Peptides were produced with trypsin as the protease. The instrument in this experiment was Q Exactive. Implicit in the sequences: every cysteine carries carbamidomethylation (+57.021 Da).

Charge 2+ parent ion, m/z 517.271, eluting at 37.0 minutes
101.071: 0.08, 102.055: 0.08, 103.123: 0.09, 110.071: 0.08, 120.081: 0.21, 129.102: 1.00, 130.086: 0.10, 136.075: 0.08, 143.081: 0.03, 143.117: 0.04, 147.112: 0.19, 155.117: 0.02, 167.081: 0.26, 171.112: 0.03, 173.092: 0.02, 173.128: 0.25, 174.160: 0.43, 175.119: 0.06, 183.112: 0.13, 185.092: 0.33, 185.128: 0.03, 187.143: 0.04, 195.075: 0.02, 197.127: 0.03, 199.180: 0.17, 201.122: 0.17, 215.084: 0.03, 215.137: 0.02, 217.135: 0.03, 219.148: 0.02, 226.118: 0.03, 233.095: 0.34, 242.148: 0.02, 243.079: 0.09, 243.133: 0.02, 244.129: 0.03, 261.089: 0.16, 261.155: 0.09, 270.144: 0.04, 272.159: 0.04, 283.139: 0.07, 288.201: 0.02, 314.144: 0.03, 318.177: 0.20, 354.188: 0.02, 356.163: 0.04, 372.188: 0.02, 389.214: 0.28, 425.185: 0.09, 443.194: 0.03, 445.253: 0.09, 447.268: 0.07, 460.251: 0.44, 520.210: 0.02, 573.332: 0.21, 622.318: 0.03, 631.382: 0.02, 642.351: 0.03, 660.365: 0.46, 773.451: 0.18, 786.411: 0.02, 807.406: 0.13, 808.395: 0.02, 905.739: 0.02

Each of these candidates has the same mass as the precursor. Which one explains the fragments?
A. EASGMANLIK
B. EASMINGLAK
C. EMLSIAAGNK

C; EMLSIAAGNK. Counting the matched b and y ions gives 1 for A, 1 for B and 9 for C.

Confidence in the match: 0.99
Ions assigned:
  102.055 a(1)
  129.102 y(1)-H2O
  130.086 y(1)-NH3
  147.112 y(1)
  233.095 a(2)
  243.079 b(2)-H2O
  244.129 y(2)-NH3
  261.089 b(2)
  261.155 y(2)
  272.159 internal SIA
  314.144 internal AAGN
  318.177 y(3)
  356.163 b(3)-H2O
  372.188 y(4)-NH3
  389.214 y(4)
  443.194 b(4)-H2O
  460.251 y(5)
  573.332 y(6)
  642.351 y(7)-H2O
  660.365 y(7)
  773.451 y(8)